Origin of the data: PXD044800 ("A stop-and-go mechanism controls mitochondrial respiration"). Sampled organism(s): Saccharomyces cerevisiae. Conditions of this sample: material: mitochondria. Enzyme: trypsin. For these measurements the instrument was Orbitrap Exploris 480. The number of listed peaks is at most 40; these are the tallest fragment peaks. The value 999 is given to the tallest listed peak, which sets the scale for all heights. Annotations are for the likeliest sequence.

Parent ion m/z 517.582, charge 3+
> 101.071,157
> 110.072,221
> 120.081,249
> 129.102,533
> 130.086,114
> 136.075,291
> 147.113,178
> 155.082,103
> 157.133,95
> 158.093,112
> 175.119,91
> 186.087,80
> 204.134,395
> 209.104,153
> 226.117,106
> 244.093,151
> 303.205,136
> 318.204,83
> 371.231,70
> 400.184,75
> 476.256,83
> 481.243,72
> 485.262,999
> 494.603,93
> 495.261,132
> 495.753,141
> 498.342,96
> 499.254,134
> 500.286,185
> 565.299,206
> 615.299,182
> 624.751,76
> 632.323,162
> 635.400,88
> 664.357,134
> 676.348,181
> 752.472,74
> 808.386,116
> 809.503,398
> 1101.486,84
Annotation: [(129.10, "y1-H2O"), (204.13, "y2"), (120.08, "immonium F"), (565.30, "y5"), (615.30, "b5"), (147.11, "y1"), (101.07, "immonium Q"), (303.21, "y3"), (808.39, "y7"), (130.09, "y1-NH3"), (1101.49, "b9"), (371.23, "b3")]
Rank 1: KIEEDQDQDFVGK [99%]
Molecular formula: C66H103N17O26; Theoretical neutral mass: 1549.7260 Da; Backbone bonds with an ion: 8 of 12